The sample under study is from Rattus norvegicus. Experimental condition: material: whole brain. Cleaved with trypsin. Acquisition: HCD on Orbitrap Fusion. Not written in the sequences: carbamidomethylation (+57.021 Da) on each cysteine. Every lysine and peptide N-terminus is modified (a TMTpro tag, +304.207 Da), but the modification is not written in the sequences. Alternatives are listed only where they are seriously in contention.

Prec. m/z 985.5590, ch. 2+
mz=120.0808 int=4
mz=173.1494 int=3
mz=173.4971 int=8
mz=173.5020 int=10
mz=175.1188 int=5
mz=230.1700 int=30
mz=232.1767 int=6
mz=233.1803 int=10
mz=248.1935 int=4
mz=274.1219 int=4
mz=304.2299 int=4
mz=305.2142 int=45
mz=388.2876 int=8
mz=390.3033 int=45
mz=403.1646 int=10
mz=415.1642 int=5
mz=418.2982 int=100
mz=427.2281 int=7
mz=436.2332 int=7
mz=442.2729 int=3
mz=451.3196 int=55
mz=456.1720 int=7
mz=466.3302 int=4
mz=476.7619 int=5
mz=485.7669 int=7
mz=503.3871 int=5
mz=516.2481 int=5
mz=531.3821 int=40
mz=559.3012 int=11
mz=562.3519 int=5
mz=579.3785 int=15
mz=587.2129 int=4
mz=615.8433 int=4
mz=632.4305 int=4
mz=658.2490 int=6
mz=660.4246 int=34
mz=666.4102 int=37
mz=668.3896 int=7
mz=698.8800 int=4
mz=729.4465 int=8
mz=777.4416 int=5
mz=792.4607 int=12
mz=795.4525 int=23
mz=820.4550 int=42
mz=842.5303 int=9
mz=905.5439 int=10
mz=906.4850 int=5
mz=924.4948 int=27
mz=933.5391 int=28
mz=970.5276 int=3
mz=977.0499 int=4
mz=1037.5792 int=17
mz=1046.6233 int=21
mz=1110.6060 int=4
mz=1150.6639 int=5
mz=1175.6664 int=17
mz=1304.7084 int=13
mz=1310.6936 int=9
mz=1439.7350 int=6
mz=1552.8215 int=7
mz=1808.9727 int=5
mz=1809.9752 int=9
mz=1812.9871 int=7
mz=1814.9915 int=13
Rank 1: IIECIIEESQK - 99%
Molecular formula: C74[13C]14H150N16[15N]4O27S
Bonds covered: 10 of 10
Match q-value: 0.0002
Protein: WD repeat-containing protein 44 (Wdr44, Q9R037)
Taxon: Rattus norvegicus
Neutral mass: 1969.103 Da
Order not fixed by the main ion series: none
Fragment matches: 451.32: y1, 579.38: y2, 666.41: y3, 795.45: y4, 924.49: y5, 1037.58: y6, 1150.66: y7, 1310.69: y8, 1439.74: y9, 1552.82: y10, 418.30: b1, 531.38: b2, 660.42: b3, 820.46: b4, 933.54: b5, 1046.62: b6, 1175.67: b7, 1304.71: b8, 562.35: y2-NH3, 777.44: y4-H2O, 906.49: y5-H2O, 390.30: a1, 503.39: a2, 632.43: a3, 792.46: a4, 905.54: a5, 977.05: p-NH3++, 274.12: int. CI, 403.16: int. IEC, 516.25: int. IECI, 305.21: cleaved tag